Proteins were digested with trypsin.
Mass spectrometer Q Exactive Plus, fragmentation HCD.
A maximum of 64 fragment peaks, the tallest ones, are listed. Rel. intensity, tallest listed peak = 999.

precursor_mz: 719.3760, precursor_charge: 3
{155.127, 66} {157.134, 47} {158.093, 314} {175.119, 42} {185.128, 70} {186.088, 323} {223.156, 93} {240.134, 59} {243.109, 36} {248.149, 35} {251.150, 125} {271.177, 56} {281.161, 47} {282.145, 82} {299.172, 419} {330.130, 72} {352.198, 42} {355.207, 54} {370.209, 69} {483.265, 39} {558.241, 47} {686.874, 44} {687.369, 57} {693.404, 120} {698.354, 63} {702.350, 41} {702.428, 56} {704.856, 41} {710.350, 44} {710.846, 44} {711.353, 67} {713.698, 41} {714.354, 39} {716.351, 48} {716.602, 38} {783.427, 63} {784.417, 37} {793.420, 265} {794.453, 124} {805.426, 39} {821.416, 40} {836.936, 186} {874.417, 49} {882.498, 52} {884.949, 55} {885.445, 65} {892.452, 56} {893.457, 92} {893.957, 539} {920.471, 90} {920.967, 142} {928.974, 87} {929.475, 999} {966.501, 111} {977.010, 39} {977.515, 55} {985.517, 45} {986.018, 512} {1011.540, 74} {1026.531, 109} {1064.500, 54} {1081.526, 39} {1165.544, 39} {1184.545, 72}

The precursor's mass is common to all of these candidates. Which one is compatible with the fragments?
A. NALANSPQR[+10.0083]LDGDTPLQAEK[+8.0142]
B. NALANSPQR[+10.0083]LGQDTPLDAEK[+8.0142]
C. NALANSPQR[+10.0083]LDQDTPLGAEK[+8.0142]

Option A, NALANSPQR[+10.0083]LDGDTPLQAEK[+8.0142].

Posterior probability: 0.99
Fragment ions:
155.13,y1
355.21,y3
483.27,y4
693.40,y6
794.45,y7
966.50,y9
1081.53,y10
793.42,y14^2+
836.94,y15^2+
893.96,y16^2+
929.48,y17^2+
986.02,y18^2+
186.09,b2
299.17,b3
370.21,b4
892.45,y8-NH3
1064.50,y10-NH3
784.42,y14-H2O^2+
884.95,y16-H2O^2+
885.45,y16-NH3^2+
920.47,y17-H2O^2+
920.97,y17-NH3^2+
977.01,y18-H2O^2+
281.16,b3-H2O
282.15,b3-NH3
352.20,b4-H2O
158.09,a2
271.18,a3
713.70,precursor-NH3^3+
157.13,internal AL-CO
185.13,internal AL
977.52,y18-H2O^2+ isotope